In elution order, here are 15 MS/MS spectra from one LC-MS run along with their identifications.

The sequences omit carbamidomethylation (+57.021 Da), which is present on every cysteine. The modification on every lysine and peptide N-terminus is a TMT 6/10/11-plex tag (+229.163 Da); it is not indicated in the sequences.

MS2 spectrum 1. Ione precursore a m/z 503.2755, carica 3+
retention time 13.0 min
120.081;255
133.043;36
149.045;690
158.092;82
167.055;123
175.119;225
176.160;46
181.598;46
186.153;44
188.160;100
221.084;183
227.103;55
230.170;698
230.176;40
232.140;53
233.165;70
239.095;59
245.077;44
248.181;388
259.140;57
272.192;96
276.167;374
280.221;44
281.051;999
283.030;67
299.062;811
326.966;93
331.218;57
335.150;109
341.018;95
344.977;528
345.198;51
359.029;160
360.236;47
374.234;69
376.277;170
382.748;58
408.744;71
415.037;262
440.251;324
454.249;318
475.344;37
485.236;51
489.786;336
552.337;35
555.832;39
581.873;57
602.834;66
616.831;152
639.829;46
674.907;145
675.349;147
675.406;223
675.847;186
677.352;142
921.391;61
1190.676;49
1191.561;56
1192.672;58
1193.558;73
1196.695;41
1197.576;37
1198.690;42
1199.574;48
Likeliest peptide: KCCVPETR, strong
Molecular formula: C57[13C]8H112N16[15N]2O18S2
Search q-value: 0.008
Peak assignments: 230.170: tag ion, 276.167: y2, 454.249: b3 2+, 175.119: y1, 616.831: b6 2+, 158.092: y1-NH3, 374.234: b2 2+, 921.391: y7, 259.140: y2-NH3, 485.236: y4-NH3, 133.043: imm. C(cam)

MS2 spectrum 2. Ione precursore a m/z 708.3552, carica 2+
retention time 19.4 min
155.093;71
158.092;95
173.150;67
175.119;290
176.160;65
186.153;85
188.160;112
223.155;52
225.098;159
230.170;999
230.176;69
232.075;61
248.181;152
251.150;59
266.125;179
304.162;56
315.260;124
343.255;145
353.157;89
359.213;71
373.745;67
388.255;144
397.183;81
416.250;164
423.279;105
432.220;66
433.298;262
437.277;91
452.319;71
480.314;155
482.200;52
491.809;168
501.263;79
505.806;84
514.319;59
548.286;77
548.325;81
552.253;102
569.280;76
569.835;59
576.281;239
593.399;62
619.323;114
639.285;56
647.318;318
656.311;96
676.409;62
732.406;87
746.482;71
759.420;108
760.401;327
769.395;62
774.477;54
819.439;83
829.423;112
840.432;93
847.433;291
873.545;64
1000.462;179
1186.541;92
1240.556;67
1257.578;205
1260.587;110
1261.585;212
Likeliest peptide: WCALSHQER, very strong
Molecular formula: C58[13C]4H95N18[15N]O17S
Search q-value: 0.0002
Peak assignments: 230.170: tag ion, 760.401: b4, 647.318: b3, 847.433: b5, 175.119: y1, 576.281: b2, 1000.462: y8, 416.250: b1, 388.255: a1, 619.323: a3, 829.423: b5-H2O, 552.253: y4-NH3, 656.311: y5, 158.092: y1-NH3, 840.432: y7, 353.157: int. SHQ, 732.406: a4, 819.439: a5, 548.286: a2, 569.280: y4, 432.220: y3, 769.395: y6, 304.162: y2, 639.285: y5-NH3, 482.200: int. SHQE

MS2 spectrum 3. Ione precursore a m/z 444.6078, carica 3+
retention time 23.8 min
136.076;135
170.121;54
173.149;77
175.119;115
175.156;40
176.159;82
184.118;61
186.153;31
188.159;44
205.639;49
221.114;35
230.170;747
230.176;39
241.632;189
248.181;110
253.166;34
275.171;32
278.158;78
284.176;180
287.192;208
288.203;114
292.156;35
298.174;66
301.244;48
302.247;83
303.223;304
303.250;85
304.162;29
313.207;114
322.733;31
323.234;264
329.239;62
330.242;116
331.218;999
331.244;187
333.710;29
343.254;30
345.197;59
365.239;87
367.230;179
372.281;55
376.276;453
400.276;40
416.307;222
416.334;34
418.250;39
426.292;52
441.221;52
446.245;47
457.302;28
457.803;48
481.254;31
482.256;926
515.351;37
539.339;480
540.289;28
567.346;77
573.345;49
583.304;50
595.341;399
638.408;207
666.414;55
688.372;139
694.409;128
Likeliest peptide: HDLVVYK, strong
Molecular formula: C57[13C]8H104N12[15N]2O15
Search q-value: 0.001
Peak assignments: 482.256: b2, 230.170: tag ion, 539.339: y2, 376.276: y1, 595.341: b3, 638.408: y3, 241.632: b2 2+, 367.230: b1, 136.076: imm. Y, 694.409: b4, 567.346: a3, 298.174: b3 2+, 184.118: b1 2+, 666.414: a4

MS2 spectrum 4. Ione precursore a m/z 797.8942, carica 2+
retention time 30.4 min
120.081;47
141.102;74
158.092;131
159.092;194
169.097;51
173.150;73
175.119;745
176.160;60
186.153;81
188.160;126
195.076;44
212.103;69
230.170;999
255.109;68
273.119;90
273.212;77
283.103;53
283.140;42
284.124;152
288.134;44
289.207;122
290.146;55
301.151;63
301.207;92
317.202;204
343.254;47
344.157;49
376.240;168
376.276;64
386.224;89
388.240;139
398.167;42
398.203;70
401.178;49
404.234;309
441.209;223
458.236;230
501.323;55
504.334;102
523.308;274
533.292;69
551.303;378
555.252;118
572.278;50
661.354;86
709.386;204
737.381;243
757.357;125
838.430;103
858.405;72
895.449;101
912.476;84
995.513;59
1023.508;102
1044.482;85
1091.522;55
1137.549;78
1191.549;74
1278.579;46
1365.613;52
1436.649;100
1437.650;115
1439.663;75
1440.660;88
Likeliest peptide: SSFWTGQNPADR, very strong
Molecular formula: C67[13C]4H104N19[15N]O22
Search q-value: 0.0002
Peak assignments: 230.170: tag ion, 175.119: y1, 551.303: b3, 404.234: b2, 523.308: a3, 737.381: b4, 458.236: y4, 441.209: y4-NH3, 709.386: a4, 317.202: b1, 159.092: imm. W, 376.240: a2, 284.124: int. PAD, 158.092: y1-NH3, 757.357: y7, 289.207: a1, 555.252: y5-NH3, 838.430: b5, 1023.508: b7, 895.449: b6, 273.119: y2-NH3, 386.224: b2-H2O, 1044.482: y9, 1137.549: b8, 141.102: int. PA-CO, 1191.549: y10, 858.405: y8, 533.292: b3-H2O, 212.103: int. NP, 995.513: a7, 290.146: y2, 169.097: int. PA, 572.278: y5, 344.157: y3-NH3, 401.178: int. TGQN, 120.081: imm. F, 1278.579: y11, 288.134: int. WT, 283.140: int. NPA, 398.167: int. NPAD

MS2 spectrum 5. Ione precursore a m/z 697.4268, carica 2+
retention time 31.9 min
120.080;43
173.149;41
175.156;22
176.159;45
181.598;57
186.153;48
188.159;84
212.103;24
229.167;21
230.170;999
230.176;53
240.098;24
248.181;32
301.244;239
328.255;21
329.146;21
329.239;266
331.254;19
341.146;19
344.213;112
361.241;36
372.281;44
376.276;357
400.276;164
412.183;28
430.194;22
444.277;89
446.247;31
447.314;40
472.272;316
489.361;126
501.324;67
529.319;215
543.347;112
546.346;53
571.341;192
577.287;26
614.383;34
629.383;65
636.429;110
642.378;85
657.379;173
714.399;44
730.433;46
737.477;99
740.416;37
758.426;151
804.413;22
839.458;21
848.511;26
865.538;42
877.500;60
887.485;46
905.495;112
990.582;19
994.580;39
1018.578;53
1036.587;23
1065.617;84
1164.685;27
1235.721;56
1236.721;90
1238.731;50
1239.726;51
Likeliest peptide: VAEQTFIK, very strong
Molecular formula: C59[13C]8H110N12[15N]2O17
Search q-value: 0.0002
Peak assignments: 230.170: tag ion, 376.276: y1, 329.239: b1, 301.244: a1, 529.319: b3, 657.379: b4, 400.276: b2, 758.426: b5, 489.361: y2, 905.495: b6, 636.429: y3, 737.477: y4, 1065.617: y7, 501.324: a3, 629.383: a4, 877.500: a6, 1018.578: b7, 887.485: b6-H2O, 730.433: a5, 372.281: a2, 120.080: imm. F, 865.538: y5, 994.580: y6, 740.416: b5-H2O, 848.511: y5-NH3, 430.194: int. AEQT, 329.146: int. AEQ, 990.582: a7

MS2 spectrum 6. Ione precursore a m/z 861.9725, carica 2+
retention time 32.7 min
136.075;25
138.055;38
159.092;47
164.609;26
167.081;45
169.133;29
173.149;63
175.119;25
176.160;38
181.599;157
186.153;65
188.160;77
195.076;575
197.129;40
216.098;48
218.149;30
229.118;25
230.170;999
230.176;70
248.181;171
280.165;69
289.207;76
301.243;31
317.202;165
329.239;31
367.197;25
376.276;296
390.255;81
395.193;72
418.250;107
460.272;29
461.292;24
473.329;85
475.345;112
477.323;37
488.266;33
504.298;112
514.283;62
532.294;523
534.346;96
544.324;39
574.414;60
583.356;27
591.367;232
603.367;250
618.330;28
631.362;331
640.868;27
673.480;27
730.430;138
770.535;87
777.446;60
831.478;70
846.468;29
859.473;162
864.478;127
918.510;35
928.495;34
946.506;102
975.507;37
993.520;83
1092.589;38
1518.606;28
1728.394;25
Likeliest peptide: STNVVESWGGTK, very strong
Molecular formula: C70[13C]8H125N17[15N]2O24
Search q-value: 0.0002
Peak assignments: 230.170: tag ion, 532.294: b3, 631.362: b4, 376.276: y1, 603.367: a4, 591.367: y4, 317.202: b1, 859.473: b6, 730.430: b5, 864.478: y6, 504.298: a3, 418.250: b2, 946.506: b7, 534.346: y3, 993.520: y7, 390.255: a2, 289.207: a1, 831.478: a6, 514.283: b3-H2O, 777.446: y5, 216.098: int. TN, 159.092: imm. W, 1092.589: y8, 477.323: y2, 975.507: y7-H2O, 918.510: a7, 928.495: b7-H2O, 846.468: y6-H2O, 229.118: int. VE

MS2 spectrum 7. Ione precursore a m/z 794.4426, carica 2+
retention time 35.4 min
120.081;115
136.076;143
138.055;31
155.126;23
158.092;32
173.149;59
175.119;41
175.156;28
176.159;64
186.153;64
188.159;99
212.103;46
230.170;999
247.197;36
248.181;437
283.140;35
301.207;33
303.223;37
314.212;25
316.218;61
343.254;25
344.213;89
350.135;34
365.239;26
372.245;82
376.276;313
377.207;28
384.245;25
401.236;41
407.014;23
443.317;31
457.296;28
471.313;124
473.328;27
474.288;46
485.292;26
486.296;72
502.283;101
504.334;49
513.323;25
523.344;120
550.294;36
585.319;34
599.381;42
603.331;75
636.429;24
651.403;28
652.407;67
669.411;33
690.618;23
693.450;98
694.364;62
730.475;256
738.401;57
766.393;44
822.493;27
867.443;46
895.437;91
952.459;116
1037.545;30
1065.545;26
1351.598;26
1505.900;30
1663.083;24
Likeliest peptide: NGTTYEGIFK, very strong
Molecular formula: C67[13C]8H116N14[15N]2O21
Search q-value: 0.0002
Peak assignments: 230.170: tag ion, 376.276: y1, 136.076: imm. Y, 523.344: y2, 952.459: b7, 120.081: imm. F, 502.283: b3, 693.450: y4, 895.437: b6, 344.213: b1, 603.331: b4, 316.218: a1, 738.401: a5, 867.443: a6, 474.288: a3, 766.393: b5, 401.236: b2, 585.319: b4-H2O, 350.135: int. YEG, 1037.545: a8, 822.493: y5, 1065.545: b8, 636.429: y3

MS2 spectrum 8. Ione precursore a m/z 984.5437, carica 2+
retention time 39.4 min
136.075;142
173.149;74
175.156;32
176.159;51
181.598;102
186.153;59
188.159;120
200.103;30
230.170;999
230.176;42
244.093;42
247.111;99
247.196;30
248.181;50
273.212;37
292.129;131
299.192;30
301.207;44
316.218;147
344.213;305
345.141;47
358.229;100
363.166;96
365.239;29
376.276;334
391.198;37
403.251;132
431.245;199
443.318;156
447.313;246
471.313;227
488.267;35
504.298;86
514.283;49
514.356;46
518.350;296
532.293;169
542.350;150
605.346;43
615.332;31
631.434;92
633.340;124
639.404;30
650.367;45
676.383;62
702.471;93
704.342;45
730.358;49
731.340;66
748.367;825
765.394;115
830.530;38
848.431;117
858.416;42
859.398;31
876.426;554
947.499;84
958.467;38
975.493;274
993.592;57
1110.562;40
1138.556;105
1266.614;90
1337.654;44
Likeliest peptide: NSTTDQVYQAIAAK, very strong
Molecular formula: C80[13C]8H144N20[15N]2O28
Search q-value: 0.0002
Peak assignments: 230.170: tag ion, 748.367: b5, 876.426: b6, 376.276: y1, 344.213: b1, 518.350: y3, 975.493: b7, 447.313: y2, 431.245: b2, 532.293: b3, 316.218: a1, 136.075: imm. Y, 403.251: a2, 292.129: int. YQ, 633.340: b4, 848.431: a6, 1138.556: b8, 363.166: int. YQA, 702.471: y5, 631.434: y4, 1266.614: b9, 504.298: a3, 947.499: a7, 731.340: b5-NH3, 993.592: y7, 514.283: b3-H2O, 730.358: b5-H2O, 345.141: int. TDQ, 1337.654: b10, 605.346: a4, 858.416: b6-H2O, 244.093: int. DQ, 1110.562: a8, 958.467: b7-NH3, 830.530: y6, 391.198: int. QVY, 615.332: b4-H2O, 859.398: b6-NH3, 200.103: int. QA

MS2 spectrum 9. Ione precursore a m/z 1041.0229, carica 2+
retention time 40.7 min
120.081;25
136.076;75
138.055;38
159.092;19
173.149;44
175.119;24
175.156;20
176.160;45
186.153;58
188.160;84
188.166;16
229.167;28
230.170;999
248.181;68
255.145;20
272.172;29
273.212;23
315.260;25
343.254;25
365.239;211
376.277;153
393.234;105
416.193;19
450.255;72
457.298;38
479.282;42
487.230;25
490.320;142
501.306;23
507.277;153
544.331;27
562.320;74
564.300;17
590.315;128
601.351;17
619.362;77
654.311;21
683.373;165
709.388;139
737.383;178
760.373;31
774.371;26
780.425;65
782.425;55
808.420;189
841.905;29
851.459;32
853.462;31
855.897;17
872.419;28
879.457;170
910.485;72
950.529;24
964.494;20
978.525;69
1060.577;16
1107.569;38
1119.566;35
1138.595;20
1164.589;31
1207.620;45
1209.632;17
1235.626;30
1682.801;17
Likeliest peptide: YGGM(ox)FAAVEGAYENK, very strong
Molecular formula: C88[13C]8H143N19[15N]2O28S
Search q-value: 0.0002
Peak assignments: 230.170: tag ion, 365.239: a1, 808.420: b6-CH4SO, 737.383: b5-CH4SO, 879.457: b7-CH4SO, 376.277: y1, 507.277: b3, 490.320: y2, 590.315: b4-CH4SO, 393.234: b1, 619.362: y3, 136.076: imm. Y, 450.255: b2, 910.485: y6, 978.525: b8-CH4SO, 782.425: y4, 479.282: a3, 1107.569: b9-CH4SO, 1164.589: b10-CH4SO, 853.462: y5, 1235.626: b11-CH4SO, 872.419: b6, 120.081: imm. F, 654.311: b4, 1138.595: y8, 1209.632: y9, 601.351: y3-H2O

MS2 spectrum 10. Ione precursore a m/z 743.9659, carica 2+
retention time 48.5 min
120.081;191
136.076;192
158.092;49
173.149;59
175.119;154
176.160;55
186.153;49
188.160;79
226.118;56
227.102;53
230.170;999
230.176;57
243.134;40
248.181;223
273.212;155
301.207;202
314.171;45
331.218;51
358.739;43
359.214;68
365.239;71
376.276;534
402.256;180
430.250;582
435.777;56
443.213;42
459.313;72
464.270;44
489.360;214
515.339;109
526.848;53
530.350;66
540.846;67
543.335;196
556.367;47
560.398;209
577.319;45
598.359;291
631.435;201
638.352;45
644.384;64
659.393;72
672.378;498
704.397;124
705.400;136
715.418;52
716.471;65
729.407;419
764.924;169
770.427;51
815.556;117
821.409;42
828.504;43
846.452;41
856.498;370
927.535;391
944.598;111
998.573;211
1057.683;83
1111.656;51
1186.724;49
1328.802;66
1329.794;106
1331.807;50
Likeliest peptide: AEIEALAALK, very strong
Molecular formula: C62[13C]8H121N13[15N]2O19
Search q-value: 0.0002
Peak assignments: 230.170: tag ion, 430.250: b2, 376.276: y1, 672.378: b4, 927.535: b7, 856.498: b6, 489.360: y2, 998.573: b8, 560.398: y3, 301.207: b1, 631.435: y4, 543.335: b3, 402.256: a2, 273.212: a1, 815.556: y6, 944.598: y7, 515.339: a3, 1057.683: y8, 644.384: a4, 1111.656: b9, 1186.724: y9, 314.171: int. IEA, 828.504: a6, 443.213: int. EIEA, 243.134: int. EI

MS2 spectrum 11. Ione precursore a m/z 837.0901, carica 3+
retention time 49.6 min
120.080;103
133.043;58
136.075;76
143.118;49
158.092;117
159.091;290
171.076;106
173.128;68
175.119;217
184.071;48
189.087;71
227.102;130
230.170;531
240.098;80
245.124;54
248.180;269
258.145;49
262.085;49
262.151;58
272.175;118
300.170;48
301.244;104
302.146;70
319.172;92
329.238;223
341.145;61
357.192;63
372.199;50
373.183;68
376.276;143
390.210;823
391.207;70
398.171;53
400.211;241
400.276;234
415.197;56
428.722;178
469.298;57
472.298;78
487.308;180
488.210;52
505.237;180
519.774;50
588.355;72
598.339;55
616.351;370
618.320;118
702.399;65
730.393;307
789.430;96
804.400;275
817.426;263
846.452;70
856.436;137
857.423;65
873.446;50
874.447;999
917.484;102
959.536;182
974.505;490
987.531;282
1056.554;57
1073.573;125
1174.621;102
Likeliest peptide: VASENSGISTCTVGLWIDAGSR, very strong
Molecular formula: C103[13C]4H174N29[15N]O37S
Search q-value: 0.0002
Peak assignments: 874.447: b7, 390.210: y4, 230.170: tag ion, 974.505: y9, 616.351: b4, 730.393: b5, 159.091: imm. W, 987.531: b8, 804.400: y7, 817.426: b6, 400.276: b2, 329.238: b1, 175.119: y1, 959.536: a8, 487.308: b3, 505.237: y5, 856.436: b7-H2O, 1073.573: y10, 618.320: y6, 272.175: int. LW-CO, 158.092: y1-NH3, 171.076: int. ST-H2O, 301.244: a1, 917.484: y8, 1174.621: y11, 789.430: a6, 319.172: y3, 588.355: a4, 189.087: int. ST, 302.146: y3-NH3, 846.452: a7, 373.183: y4-NH3, 857.423: b7-NH3, 702.399: a5, 357.192: int. GLW, 133.043: imm. C(cam), 262.151: y2, 1056.554: b9-H2O, 469.298: b3-H2O, 415.197: int. WID, 598.339: b4-H2O, 245.124: y2-NH3, 488.210: y5-NH3, 372.199: y4-H2O, 258.145: int. SGI, 262.085: int. TC, 300.170: int. LW

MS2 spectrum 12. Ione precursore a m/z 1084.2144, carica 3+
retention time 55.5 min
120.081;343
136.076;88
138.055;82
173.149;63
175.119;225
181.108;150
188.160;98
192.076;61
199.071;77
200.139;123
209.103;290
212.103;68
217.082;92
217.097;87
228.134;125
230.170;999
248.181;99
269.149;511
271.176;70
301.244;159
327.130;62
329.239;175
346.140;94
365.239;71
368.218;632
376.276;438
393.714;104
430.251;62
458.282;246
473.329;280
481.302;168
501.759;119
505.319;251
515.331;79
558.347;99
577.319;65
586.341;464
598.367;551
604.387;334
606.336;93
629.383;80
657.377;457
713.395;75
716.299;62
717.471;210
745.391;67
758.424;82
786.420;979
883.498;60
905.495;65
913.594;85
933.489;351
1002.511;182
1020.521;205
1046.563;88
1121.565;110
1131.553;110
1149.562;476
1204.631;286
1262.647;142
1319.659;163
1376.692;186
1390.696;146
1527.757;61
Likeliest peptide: VEQAEFSELNLVAHADGTYAVDM(ox)QVLR, strong
Molecular formula: C139[13C]4H225N36[15N]O47S
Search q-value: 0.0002
Peak assignments: 230.170: tag ion, 786.420: b5, 598.367: y5-CH4SO, 1149.562: b8, 586.341: b3, 657.377: b4, 933.489: b6, 120.081: imm. F, 1204.631: y11-CH4SO, 458.282: b2, 175.119: y1, 1020.521: b7, 1376.692: b10, 1002.511: b7-H2O, 329.239: b1, 1319.659: y12-CH4SO, 301.244: a1, 1390.696: y13-CH4SO, 1262.647: b9, 1121.565: a8, 1131.553: b8-H2O, 558.347: a3, 1046.563: y9-CH4SO, 136.076: imm. Y, 758.424: a5, 629.383: a4, 515.331: y4, 713.395: y6-CH4SO, 271.176: y2-NH3, 905.495: a6, 1527.757: y14-CH4SO, 883.498: y8-CH4SO

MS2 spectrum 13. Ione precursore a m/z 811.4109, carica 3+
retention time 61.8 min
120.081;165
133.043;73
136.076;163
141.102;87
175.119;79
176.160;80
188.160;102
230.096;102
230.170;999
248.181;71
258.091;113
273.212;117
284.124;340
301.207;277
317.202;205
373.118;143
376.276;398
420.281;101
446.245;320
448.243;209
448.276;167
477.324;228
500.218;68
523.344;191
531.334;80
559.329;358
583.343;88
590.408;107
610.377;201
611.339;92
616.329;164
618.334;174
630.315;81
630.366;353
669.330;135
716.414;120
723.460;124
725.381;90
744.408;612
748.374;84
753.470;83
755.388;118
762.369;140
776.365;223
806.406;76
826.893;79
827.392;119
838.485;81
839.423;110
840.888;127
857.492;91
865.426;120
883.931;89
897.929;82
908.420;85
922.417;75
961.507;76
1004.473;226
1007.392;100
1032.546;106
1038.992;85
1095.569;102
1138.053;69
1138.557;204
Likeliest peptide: SMPACLDPADIATLEGISWR, strong
Molecular formula: C103[13C]4H171N26[15N]O33S2
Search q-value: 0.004
Peak assignments: 230.170: tag ion, 1004.473: b7, 776.365: b5, 448.243: b2, 317.202: b1, 618.334: y5, 616.329: b4, 1032.546: y9, 175.119: y1, 961.507: y8, 133.043: imm. C(cam)

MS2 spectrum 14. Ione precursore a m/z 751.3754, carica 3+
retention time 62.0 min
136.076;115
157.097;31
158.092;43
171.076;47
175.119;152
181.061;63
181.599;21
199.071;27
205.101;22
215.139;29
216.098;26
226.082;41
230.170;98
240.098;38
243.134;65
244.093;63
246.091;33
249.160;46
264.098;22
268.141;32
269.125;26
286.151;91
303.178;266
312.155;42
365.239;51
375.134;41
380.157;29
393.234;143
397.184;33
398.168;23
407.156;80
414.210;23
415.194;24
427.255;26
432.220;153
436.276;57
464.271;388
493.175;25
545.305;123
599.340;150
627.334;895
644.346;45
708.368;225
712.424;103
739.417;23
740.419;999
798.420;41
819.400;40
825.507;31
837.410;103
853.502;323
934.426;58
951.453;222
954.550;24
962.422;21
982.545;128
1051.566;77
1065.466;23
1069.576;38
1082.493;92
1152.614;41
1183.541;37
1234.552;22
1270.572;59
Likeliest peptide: YAYLLESTMNEYIEQR, very strong
Molecular formula: C98[13C]4H155N22[15N]O32S
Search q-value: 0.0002
Peak assignments: 740.419: b4, 627.334: b3, 464.271: b2, 853.502: b5, 303.178: y2, 708.368: y5, 951.453: y7, 432.220: y3, 175.119: y1, 599.340: a3, 393.234: b1, 982.545: b6, 545.305: y4, 136.076: imm. Y, 712.424: a4, 837.410: y6, 230.170: tag ion, 1082.493: y8, 286.151: y2-NH3, 407.156: int. NEY, 1051.566: b7-H2O, 243.134: int. LE, 244.093: int. NE, 1270.572: y10, 934.426: y7-NH3, 436.276: a2, 365.239: a1, 158.092: y1-NH3, 375.134: int. MNE, 1152.614: b8-H2O, 226.082: int. NE-H2O, 819.400: y6-H2O, 1069.576: b7, 1183.541: y9, 246.091: int. MN, 825.507: a5, 215.139: int. LE-CO, 216.098: int. NE-CO, 954.550: a6, 415.194: y3-NH3, 1065.466: y8-NH3, 414.210: y3-H2O

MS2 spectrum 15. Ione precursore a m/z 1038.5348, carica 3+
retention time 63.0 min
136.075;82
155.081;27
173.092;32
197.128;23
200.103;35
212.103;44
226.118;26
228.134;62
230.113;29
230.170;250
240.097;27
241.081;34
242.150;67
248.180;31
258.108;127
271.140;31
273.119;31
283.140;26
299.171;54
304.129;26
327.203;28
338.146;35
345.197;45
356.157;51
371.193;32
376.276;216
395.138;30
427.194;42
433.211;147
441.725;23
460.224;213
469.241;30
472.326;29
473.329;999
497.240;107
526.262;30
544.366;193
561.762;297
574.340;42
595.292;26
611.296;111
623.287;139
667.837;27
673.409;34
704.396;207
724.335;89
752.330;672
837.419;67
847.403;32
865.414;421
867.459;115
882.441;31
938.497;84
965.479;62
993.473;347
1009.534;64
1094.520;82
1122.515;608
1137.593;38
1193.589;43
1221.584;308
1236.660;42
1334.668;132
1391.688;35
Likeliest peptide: DDYELQEVIGSGATAVVQAAYCAPK, very strong
Molecular formula: C131[13C]8H219N31[15N]2O45S
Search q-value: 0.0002
Peak assignments: 473.329: y2, 752.330: b4, 1122.515: b7, 865.414: b5, 993.473: b6, 1221.584: b8, 230.170: tag ion, 376.276: y1, 460.224: b2, 704.396: y4, 544.366: y3, 623.287: b3, 1334.668: b9, 258.108: int. QE, 867.459: y5, 724.335: a4, 938.497: y6, 1094.520: a7, 136.075: imm. Y, 242.150: int. LQ, 837.419: a5, 1009.534: y7, 965.479: a6, 228.134: int. VQ, 299.171: int. VQA, 345.197: b1, 212.103: int. GAT-H2O, 1193.589: a8, 1236.660: y9, 1137.593: y8, 200.103: int. QA, 1391.688: b10, 371.193: int. ELQ, 847.403: b5-H2O, 173.092: int. AT, 273.119: int. GSGA, 271.140: int. QAA, 395.138: int. AYC, 230.113: int. GAT, 327.203: int. VVQ, 155.081: int. AT-H2O, 240.097: int. QE-H2O, 595.292: a3

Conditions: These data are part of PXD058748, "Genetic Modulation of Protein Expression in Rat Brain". organism=Rattus norvegicus. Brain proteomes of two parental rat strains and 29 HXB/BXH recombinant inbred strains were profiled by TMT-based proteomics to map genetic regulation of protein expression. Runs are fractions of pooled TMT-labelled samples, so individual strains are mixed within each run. Whole brain lysed in urea, Lys-C and trypsin digestion, 11-plex or 16-plex TMT labelling, offline basic reversed-phase fractionation, acidic LC-MS/MS on Orbitrap Fusion. The sample: material: whole brain. Cleavage enzyme: trypsin. Spectra were recorded on Orbitrap Fusion using HCD fragmentation.